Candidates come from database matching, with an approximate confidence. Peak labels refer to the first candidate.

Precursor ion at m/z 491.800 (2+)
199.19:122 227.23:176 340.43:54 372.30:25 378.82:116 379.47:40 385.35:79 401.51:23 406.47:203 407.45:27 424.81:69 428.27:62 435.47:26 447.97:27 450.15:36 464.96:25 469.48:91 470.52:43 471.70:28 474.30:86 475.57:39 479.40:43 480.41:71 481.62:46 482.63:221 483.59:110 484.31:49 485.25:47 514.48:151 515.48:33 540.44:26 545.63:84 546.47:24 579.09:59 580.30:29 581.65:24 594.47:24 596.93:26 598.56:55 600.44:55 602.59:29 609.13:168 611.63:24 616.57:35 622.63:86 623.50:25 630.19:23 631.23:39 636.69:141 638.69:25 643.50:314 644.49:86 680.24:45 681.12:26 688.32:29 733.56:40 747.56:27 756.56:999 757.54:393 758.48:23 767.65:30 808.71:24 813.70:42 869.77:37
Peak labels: a2 at 199.19 | b2 at 227.23 | b3 at 340.43 | y6++ at 378.82 | y3 at 385.35 | b4 at 469.48 | y4 at 514.48 | y4 iso1 at 515.48 | b5 at 598.56 | y5 at 643.50 | y5 iso1 at 644.49 | y6 at 756.56 | y6 iso1 at 757.54 | b7 at 808.71
Peptide call: LLLEEPIR
Est. probability: 99%
Mods: none
Matched intensity: 51%
Precursor neutral mass: 981.585 Da
Order taken from the database: P6-I7

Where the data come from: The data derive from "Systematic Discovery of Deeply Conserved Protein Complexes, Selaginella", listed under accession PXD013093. The sample material stems from Selaginella moellendorffii. Conditions of this sample: run type: fraction series; material: green tissue; extract: native protein extract, size exclusion chromatography; fraction: SEC fraction 26. enzyme=trypsin. Analysis was carried out on Orbitrap Fusion Lumos. Fragments were measured at unit resolution, so match them within 0.5 m/z.